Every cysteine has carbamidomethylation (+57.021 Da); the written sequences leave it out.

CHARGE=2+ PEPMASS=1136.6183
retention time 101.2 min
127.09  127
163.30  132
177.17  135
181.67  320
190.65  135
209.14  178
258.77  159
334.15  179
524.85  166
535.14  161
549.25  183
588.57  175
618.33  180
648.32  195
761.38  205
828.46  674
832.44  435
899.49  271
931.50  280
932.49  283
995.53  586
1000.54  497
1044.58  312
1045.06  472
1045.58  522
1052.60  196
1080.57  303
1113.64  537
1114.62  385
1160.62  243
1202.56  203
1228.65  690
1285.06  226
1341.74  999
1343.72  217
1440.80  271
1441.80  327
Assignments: {"1341.74": "y12", "1228.65": "y11", "828.46": "y7", "1113.64": "y10", "1000.54": "y9", "832.44": "b9", "1441.80": "y13 isotope", "1044.58": "b11", "931.50": "b10", "899.49": "y8", "1440.80": "y13", "618.33": "y5"}
Proposed peptide: IAVGPDAAHVLDITAPISENIR
How sure: 90%
Other contenders: none found
PTMs: none; Formula: C100H166N28O32; Precursor mass error: -0.1 ppm; Intensity explained: 47%; Backbone bonds with an ion: 8 of 21; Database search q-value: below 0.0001; Organism: Mycobacterium tuberculosis; Order not shown by the fragments: I1-H9, P16-I17, S18-R22

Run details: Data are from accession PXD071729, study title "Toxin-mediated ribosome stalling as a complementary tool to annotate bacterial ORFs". The sample was sourced from Mycobacterium tuberculosis H37Rv. Proteins were cut into peptides with trypsin. Acquisition instrument: Orbitrap Eclipse.